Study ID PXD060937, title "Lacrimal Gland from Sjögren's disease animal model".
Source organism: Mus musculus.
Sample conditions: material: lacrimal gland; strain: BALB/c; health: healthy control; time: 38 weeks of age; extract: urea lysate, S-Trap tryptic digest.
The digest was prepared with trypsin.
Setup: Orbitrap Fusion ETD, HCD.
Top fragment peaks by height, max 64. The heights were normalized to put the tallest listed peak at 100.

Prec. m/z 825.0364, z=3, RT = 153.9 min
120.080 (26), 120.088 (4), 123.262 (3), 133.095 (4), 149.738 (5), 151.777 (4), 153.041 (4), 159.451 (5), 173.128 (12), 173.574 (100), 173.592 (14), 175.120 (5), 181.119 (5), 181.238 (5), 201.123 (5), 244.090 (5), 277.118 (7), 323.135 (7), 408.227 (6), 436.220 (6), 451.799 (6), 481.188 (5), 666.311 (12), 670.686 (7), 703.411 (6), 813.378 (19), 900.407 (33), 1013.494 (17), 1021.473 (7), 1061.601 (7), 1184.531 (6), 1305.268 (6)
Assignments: 175.120 (y1), 666.311 (y5), 813.378 (y6), 900.407 (y7), 1013.494 (y8), 323.135 (b3-18), 436.220 (b4-18), 120.080 (F immonium)
Putative peptide: EPNISADLNDDFEISFC(+45.99)QTIR
P(correct): 0.90
Other possibilities: nothing close
Monoisotopic mass: 2472.0937 Da
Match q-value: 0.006
Protein match: Exocrine gland secreted peptide 16 (Esp16, A8R0U9)
Location: 31-51
Residues whose order the peaks leave open: E1-E13, C17-I20